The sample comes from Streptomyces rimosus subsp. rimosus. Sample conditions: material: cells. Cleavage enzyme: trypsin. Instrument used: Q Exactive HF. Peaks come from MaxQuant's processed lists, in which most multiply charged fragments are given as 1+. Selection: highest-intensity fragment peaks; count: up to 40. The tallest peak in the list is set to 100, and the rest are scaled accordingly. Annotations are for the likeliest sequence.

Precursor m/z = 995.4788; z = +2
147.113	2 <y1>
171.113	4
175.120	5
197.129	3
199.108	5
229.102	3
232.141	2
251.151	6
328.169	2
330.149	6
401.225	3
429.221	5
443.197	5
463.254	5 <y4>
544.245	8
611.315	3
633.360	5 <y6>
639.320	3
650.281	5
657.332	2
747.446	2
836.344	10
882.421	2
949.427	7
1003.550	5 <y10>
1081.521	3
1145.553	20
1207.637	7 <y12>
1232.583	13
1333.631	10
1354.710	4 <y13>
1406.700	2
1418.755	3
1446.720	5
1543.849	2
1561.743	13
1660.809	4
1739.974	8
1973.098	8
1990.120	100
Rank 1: FTDGSQFGFGAEIGISTQK, 90%
Mods: none; Molecular formula: C89H132N22O30; Calculated monoisotopic mass: 1988.9480 Da; Mass error: -2.5 ppm; Backbone bonds with an ion: 6 of 18; Protein match: Gamma-glutamyl phosphate reductase (proA3, A0ABY3ZBM5); Location: 378-396; Protein's organism: Streptomyces rimosus